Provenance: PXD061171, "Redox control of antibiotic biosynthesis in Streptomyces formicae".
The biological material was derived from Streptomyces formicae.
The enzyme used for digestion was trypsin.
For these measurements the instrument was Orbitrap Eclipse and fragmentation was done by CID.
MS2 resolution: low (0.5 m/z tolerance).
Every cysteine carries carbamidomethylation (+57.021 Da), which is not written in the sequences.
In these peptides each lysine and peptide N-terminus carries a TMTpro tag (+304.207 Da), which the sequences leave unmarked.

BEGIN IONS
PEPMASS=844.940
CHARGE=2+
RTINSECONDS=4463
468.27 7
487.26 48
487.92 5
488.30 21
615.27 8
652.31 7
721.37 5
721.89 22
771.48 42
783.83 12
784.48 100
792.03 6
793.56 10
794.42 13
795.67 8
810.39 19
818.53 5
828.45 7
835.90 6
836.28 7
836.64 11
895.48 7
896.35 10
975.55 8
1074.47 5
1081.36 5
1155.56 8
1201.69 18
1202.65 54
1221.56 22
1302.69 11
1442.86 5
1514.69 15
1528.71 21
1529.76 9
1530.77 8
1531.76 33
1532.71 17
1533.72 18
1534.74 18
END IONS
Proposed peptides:
* YFVNNVNFPDR (firm, 99%)
PTMs: only the fixed ones | Calculated monoisotopic mass: 1687.8643 Da | Explained intensity: 19% | Backbone bonds with an ion: 7 of 10 | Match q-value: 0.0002 | From protein: CDP-glycosylpolyol phosphate:glycosylpolyol glycosylpolyolphosphotransferase (KY5_3162c, A0A291Q8Q4) | Location: 427-437 | Species: Streptomyces formicae
Assignments:
b(1) 468.27
b(2) 615.27
b(4)-H2O 810.39
b(4) 828.45
prec-H2O(2+) 835.90
prec-NH3(2+) 836.64
y(8) 975.55
y(9) 1074.47
b(7) 1155.56
y(10) 1221.56
b(8) 1302.69
b(10) 1514.69